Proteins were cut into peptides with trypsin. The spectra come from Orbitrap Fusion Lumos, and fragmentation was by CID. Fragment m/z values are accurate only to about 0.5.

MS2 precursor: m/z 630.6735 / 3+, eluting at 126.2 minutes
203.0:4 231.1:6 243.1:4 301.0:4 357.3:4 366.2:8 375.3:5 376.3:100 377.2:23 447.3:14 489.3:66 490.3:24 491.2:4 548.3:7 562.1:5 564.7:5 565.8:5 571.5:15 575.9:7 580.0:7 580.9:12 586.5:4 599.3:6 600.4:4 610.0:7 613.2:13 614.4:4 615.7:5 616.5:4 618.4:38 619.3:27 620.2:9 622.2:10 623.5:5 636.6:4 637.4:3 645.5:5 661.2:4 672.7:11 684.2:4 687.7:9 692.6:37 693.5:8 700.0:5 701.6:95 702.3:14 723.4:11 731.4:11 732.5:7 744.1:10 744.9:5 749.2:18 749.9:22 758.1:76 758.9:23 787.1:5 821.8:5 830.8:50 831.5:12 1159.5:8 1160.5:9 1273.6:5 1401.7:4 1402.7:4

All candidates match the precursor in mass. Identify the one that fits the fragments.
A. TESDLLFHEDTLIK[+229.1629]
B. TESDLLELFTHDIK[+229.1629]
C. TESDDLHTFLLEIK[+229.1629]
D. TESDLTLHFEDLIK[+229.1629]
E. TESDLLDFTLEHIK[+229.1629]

C
The b and y ions that match come to 10 for A, 10 for B, 17 for C, 11 for D and 10 for E.

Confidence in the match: 0.98
Peak assignments: y1+ at 376.3; b12++ at 701.6; b13++ at 758.1; y2+ at 489.3; y12++ at 830.8; y3+ at 618.4; b12-H2O++ at 692.6; y2+ M+1 at 490.3; y1+ M+1 at 377.2; b10-H2O++ at 571.5; y4+ at 731.4; y4++ at 366.2; b10+ at 1159.5; b5+ at 548.3; b2+ at 231.1; y11++ at 787.1; y8++ at 615.7; b6+ at 661.2; a2+ at 203.0; b12+ at 1401.7